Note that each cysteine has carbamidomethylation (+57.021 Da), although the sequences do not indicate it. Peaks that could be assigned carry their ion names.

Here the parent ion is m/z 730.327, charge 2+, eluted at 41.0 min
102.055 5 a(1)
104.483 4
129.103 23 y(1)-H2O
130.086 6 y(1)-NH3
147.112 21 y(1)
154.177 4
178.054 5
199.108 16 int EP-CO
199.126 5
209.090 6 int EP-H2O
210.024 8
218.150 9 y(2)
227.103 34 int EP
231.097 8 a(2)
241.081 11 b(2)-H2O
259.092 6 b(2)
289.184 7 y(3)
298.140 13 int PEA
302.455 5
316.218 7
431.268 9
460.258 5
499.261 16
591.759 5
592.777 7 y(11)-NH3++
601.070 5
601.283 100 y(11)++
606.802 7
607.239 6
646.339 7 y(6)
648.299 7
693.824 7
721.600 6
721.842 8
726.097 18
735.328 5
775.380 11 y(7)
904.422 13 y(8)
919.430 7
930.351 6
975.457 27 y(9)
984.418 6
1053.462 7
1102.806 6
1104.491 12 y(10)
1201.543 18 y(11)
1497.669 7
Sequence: EEPEAEEEEVAAK
Probability: 0.99
Competing matches: none found
Formula: C60H94N14O28
Calculated mass: 1458.6362 Da
Cleavages seen: 9 of 12
From protein: Neurofilament medium polypeptide (NEFM, P07197)
Position in protein: 497-509
Measured neutral mass: 1458.639 Da

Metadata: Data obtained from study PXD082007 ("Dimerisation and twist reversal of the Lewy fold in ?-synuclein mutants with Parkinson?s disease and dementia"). The specimen is from Homo sapiens. The sample: material: brain; extract: sarkosyl-insoluble fraction; method: label-free LC-MS/MS, Q Exactive Plus. Proteins were proteolysed with trypsin. Peptides were fragmented with HCD.